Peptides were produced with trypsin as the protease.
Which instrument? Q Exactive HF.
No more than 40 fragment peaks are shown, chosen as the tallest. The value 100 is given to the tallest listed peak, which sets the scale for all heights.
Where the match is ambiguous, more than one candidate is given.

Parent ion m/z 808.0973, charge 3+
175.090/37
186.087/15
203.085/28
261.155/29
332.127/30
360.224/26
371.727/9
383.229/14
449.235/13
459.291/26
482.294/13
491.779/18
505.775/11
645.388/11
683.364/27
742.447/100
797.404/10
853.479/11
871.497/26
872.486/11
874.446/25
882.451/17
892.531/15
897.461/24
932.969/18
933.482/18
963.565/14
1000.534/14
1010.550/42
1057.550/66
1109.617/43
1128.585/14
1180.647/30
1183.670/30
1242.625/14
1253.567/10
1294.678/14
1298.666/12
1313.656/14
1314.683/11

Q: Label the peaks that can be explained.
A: a2 at 175.090; internal-AN at 186.087; b2 at 203.085; y2 at 261.155; b3 at 332.127; y3 at 360.224; y7²⁺ at 371.727; internal-PSVV at 383.229; b8²⁺ at 449.235; y4 at 459.291; internal-PSVVV at 482.294; b9²⁺ at 505.775; y6 at 645.388; b13²⁺ at 683.364; y7 at 742.447; y8-H2O at 853.479; y8 at 871.497; b8 at 897.461; b18²⁺ at 932.969; y9 at 1000.534; b9 at 1010.550; y10 at 1057.550; b10 at 1109.617; y11 at 1128.585; b11 at 1180.647; y12 at 1242.625; b12 at 1294.678; y13 at 1313.656

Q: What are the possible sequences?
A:
#1 AMEAPLRQIVANAGEEPSVVVNK	0.99

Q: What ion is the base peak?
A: m/z 742.447 = y7; the last 7 residues (PSVVVNK), charge 1+.

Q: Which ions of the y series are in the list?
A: y2, y3, y4, y6, y7, y8, y9, y10, y11, y12 and y13.

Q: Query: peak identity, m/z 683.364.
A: m/z 683.364 is assigned as b13²⁺, that is, the first 13 residues (AMEAPLRQIVANA), charge 2+.

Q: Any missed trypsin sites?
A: Number missed: 1, directly after R7.